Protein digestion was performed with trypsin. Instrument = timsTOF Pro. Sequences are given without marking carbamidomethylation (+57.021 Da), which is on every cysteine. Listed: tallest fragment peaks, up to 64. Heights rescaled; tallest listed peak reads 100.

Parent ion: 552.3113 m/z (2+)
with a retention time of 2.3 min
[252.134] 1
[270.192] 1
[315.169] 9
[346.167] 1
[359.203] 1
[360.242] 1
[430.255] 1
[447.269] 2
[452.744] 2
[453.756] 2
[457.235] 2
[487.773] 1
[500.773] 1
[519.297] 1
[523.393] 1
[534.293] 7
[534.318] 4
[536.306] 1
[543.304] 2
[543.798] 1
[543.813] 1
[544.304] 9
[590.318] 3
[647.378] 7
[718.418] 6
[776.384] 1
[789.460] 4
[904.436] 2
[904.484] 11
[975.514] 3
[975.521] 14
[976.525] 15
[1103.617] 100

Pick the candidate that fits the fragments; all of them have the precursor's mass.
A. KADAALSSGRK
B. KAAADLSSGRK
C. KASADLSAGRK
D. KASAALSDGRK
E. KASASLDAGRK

KADAALSSGRK (A). Matched fragment ions of the b and y series: 11 for A, 8 for B, 4 for C, 4 for D and 4 for E.

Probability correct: 0.99
What each peak is:
1103.617: p
976.525: y10 isotope
975.521: y10
904.484: y9
315.169: b3
647.378: y6
534.293: y5
718.418: y7
789.460: y8
447.269: y4
457.235: b5
543.304: p-H2O++
452.744: y9++
360.242: y3
543.798: p-NH3++